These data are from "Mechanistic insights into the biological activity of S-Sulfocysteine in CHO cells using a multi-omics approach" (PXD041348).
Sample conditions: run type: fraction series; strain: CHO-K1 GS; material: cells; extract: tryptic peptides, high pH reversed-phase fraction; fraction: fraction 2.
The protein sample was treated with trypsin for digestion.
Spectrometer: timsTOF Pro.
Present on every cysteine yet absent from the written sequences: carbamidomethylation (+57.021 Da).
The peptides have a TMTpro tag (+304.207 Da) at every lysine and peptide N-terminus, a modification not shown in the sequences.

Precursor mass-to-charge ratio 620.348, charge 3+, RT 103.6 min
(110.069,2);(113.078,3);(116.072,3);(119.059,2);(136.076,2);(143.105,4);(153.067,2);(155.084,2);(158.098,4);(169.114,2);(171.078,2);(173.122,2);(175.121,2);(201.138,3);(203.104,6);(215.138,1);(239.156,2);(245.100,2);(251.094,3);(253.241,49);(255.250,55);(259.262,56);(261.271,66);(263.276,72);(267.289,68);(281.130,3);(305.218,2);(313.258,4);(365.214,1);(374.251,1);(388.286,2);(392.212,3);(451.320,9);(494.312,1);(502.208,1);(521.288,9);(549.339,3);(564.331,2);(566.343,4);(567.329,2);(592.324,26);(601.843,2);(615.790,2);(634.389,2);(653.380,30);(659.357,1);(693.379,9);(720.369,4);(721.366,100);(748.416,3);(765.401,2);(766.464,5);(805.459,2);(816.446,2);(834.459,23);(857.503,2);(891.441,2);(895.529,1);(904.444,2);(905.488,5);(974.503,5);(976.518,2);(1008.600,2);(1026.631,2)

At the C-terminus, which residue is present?
Residue: lysine (K).

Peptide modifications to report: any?
No.

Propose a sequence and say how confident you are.
1. SEAELASTLSDK: very strong, 99%

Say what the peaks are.
451.320 y1; 521.288 b2; 564.331 a3; 566.343 y2; 592.324 b3; 653.380 y3; 721.366 b4; 766.464 y4; 816.446 b5-H2O; 834.459 b5; 905.488 b6; 974.503 b7-H2O

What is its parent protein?
Lamin-B2 (Lmnb2, A0A9J7G319), residues 194 to 205 (other genes whose proteins hold it: 2).

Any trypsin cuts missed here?
None were missed.

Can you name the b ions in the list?
b2, b3, b4, b5 and b6.